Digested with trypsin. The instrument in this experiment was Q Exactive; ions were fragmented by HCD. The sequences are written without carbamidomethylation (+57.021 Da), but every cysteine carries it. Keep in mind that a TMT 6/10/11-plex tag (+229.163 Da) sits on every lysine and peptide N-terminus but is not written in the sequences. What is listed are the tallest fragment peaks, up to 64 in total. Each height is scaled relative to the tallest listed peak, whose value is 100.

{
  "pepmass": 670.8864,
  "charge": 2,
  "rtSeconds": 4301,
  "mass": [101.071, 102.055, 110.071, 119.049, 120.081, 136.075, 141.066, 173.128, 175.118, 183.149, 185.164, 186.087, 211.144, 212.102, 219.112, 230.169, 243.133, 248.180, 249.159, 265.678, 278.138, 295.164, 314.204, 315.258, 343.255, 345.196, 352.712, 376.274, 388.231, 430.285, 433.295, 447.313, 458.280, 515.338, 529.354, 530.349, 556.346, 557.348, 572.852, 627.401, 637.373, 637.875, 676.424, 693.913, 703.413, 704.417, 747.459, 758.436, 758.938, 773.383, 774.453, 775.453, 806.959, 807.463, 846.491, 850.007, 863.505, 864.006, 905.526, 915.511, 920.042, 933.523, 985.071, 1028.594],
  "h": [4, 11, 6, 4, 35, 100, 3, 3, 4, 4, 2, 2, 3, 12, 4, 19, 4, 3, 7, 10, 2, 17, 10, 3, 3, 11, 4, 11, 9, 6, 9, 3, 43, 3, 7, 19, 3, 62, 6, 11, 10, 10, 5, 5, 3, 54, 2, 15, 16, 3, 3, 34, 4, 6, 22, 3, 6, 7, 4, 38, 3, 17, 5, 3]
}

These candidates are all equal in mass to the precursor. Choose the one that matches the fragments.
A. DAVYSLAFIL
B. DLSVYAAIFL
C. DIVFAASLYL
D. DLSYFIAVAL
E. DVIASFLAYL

Option: C; peptide: DIVFAASLYL.

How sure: 99%
Marked peaks:
  120.081 imm F
  136.075 imm Y
  219.112 int FA
  230.169 intact tag
  295.164 y2
  345.196 b1
  430.285 a2
  458.280 b2
  529.354 a3
  557.348 b3
  676.424 a4
  704.417 b4
  747.459 a5
  775.453 b5
  846.491 b6
  905.526 a7
  915.511 b7-H2O
  933.523 b7
  1028.594 b8-H2O